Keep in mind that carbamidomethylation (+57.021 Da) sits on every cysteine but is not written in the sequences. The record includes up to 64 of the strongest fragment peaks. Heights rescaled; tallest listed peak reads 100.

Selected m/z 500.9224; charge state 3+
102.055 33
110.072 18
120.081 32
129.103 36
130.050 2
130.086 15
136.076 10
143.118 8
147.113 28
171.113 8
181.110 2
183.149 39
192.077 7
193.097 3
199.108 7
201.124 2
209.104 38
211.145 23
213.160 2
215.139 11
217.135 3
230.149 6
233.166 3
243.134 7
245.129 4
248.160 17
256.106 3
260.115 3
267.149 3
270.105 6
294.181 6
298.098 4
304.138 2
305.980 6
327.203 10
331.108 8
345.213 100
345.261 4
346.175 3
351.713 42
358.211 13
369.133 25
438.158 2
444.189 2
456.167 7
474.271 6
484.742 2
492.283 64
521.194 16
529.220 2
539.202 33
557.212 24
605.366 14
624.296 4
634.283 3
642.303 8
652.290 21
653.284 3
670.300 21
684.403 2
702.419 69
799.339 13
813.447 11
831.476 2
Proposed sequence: AHCSTLEPIFPTK, confident, 99%
Modified residues: only the fixed ones
Theoretical neutral mass: 1499.7443 Da
Precursor error: +0.7 ppm
Intensity explained: 89%
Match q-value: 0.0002
Protein: Phosphoribosylformylglycinamidine synthase (purL, Q18CW3)
Taxon: Clostridioides difficile
Measured neutral mass: 1499.745 Da
Order not shown by the fragments: A1-H2
Fragment matches:
102.055 33 imm E
110.072 18 imm H
120.081 32 imm F
129.103 36 y1-H2O
130.050 2 ?
130.086 15 y1-NH3
136.076 10 ?
143.118 8 ?
147.113 28 y1
171.113 8 internal-PT-CO
181.110 2 a2
183.149 39 internal-PI-CO
192.077 7 ?
193.097 3 ?
199.108 7 internal-PT
201.124 2 ?
209.104 38 b2
211.145 23 internal-PI
213.160 2 ?
215.139 11 internal-TL
217.135 3 internal-FP-CO
230.149 6 y2-H2O
233.166 3 ?
243.134 7 internal-LE
245.129 4 internal-FP
248.160 17 y2
256.106 3 ?
260.115 3 ?
267.149 3 ?
270.105 6 b5-H2O^2+
294.181 6 y5-H2O^2+
298.098 4 internal-HC
304.138 2 ?
305.980 6 ?
327.203 10 y3-H2O
331.108 8 ?
345.213 100 y3
345.261 4 ?
346.175 3 internal-FPT
351.713 42 y6^2+
358.211 13 internal-PIF
369.133 25 b3
438.158 2 b4-H2O
444.189 2 ?
456.167 7 b4
474.271 6 y4-H2O
484.742 2 ?
492.283 64 y4
521.194 16 ?
529.220 2 a5
539.202 33 b5-H2O
557.212 24 b5
605.366 14 y5
624.296 4 ?
634.283 3 ?
642.303 8 a6
652.290 21 b6-H2O
653.284 3 ?
670.300 21 b6
684.403 2 y6-H2O
702.419 69 y6
799.339 13 b7
813.447 11 y7-H2O
831.476 2 ?

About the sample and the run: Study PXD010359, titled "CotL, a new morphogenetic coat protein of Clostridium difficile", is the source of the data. Organism: Clostridioides difficile 630. The sample: strain: 630; material: spores; extract: total spore proteins, urea 8 M. Proteolytic enzyme: trypsin. Mass spectrometer: Q Exactive HF. Fragmentation method: HCD.